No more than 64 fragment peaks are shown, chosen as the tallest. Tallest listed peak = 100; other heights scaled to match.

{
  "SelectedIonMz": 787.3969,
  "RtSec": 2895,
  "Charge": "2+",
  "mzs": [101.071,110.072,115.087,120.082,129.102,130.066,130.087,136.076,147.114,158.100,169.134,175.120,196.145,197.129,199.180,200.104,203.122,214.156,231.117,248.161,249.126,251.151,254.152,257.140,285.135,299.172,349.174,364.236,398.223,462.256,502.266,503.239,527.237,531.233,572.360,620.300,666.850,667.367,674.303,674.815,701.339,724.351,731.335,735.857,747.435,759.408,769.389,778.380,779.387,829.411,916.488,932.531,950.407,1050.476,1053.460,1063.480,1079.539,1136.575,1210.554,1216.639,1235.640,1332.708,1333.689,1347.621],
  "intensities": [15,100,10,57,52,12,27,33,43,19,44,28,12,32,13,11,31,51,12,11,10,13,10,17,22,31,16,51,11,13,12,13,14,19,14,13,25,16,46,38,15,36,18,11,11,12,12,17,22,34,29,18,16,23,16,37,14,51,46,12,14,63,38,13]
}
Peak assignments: 147.114 [y1], 349.174 [y3], 462.256 [y4], 950.407 [y8], 1063.480 [y9], 1210.554 [y10], 1347.621 [y11], 674.303 [y11++], 364.236 [b3], 129.102 [y1-H2O], 130.087 [y1-NH3], 199.180 [a2], 778.380 [precursor-H2O++], 398.223 [internal-LHF], 110.072 [H immonium], 120.082 [F immonium]
Putative peptide: ILHFLEEDDISDK, very high
Modified residues: none | Molecular formula: C70H108N16O25 | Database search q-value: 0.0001 | Source protein: Glutaredoxin-like protein YDR286C (YDR286C, Q05530) | Location: 95-107 | Precursor neutral mass: 1572.779 Da | Order taken from the database: E6-D9, S11-D12

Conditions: Source species: Saccharomyces cerevisiae. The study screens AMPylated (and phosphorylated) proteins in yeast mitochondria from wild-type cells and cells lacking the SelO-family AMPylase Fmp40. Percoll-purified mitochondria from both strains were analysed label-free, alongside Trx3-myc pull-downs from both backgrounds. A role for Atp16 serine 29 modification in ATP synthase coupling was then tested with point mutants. The peptides come from proteins digested with trypsin. The peptide ions were fragmented by HCD.